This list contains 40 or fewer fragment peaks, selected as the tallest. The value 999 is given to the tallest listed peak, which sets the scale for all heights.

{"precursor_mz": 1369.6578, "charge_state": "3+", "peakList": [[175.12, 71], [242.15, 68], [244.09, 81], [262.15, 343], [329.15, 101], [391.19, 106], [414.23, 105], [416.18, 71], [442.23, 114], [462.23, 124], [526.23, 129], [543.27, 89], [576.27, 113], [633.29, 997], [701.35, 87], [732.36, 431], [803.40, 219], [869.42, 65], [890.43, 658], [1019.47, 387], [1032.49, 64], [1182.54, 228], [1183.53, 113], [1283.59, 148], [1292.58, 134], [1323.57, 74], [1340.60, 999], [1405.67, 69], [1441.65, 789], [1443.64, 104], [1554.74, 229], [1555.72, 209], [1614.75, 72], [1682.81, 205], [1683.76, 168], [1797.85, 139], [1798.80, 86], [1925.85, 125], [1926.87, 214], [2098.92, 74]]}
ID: WGDWRPHLAM(+15.99)VLSNLNNNMDVESRTMATMGDTLASR isolated at M+1 [0.35]
Measured neutral mass: 4105.952 Da (M+1 peak)
Peak annotations: 175.12 [y1] | 262.15 [y2] | 244.09 [b2] | 701.35 [b5]

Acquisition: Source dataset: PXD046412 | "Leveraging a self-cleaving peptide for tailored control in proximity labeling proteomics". The sample comes from Homo sapiens. Recorded for this sample: material: cells; extract: streptavidin pull-down of biotinylated proteins. Protease used: trypsin. These spectra were measured on Q Exactive HF. Fragment tolerance: 0.5 m/z.